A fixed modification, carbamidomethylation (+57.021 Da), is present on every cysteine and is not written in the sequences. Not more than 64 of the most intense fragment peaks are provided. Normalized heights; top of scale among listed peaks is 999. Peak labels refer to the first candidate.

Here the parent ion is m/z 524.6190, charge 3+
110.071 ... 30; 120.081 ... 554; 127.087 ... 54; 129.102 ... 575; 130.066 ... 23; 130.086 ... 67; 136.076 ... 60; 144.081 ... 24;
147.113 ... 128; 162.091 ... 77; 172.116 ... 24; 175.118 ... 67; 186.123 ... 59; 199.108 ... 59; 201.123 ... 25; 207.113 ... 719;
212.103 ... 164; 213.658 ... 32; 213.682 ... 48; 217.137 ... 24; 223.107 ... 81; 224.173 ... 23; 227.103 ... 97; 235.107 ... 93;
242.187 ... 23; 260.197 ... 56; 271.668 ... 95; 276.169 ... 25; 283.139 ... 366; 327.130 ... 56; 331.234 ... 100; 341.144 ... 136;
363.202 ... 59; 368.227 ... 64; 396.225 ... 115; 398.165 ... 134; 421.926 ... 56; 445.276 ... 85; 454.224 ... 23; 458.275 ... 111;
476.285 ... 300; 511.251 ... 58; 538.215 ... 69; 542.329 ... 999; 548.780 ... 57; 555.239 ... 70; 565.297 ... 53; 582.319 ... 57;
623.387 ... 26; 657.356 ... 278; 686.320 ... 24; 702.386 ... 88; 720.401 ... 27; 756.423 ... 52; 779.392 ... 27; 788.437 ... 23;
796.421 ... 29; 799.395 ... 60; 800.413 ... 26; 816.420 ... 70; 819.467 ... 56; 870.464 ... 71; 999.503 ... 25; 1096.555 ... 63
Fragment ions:
| m/z | ion |
|---|---|
| 147.113 | y1 +K |
| 260.197 | y2 +L |
| 331.234 | y3 +A |
| 445.276 | y4 +N |
| 542.329 | y5 +P |
| 271.668 | y5²⁺ |
| 657.356 | y6 +D |
| 756.423 | y7 +V |
| 870.464 | y8 +N |
| 999.503 | y9 +E |
| 1096.555 | y10 +P |
| 548.780 | y10²⁺ |
| 235.107 | b2 +SF |
| 363.202 | b3 +K |
| 476.285 | b4 +L |
| 702.386 | b6 +PE |
| 816.420 | b7 +N |
| 129.102 | y1-H2O |
| 130.086 | y1-NH3 |
| 242.187 | y2-H2O |
| 458.275 | b4-H2O |
| 799.395 | b7-NH3 |
| 207.113 | a2 |
| 199.108 | internal PE-CO |
| 212.103 | internal PN |
| 227.103 | internal PE |
| 276.169 | internal FK |
| 283.139 | internal PNA |
| 327.130 | internal DPN |
| 341.144 | internal PEN |
| 396.225 | internal PNAL |
| 398.165 | internal DPNA |
| 555.239 | internal PENVD |
| 120.081 | imm(F) |
Assignment: SFKLPENVDPNALK
Confidence in the match: near certain, 99%
Chemical formula: C71H114N18O22 | Explained intensity: 82% | Source protein: SHSP domain-containing protein (DPMN_089062, A0A9D4KV85) | Protein positions: 128-141 | Species: Dreissena polymorpha | Neutral mass: 1570.835 Da

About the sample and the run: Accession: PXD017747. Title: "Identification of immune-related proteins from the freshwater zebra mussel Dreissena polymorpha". Species: Dreissena polymorpha. Peptides were produced with trypsin as the protease. The measurements were made on Q Exactive HF.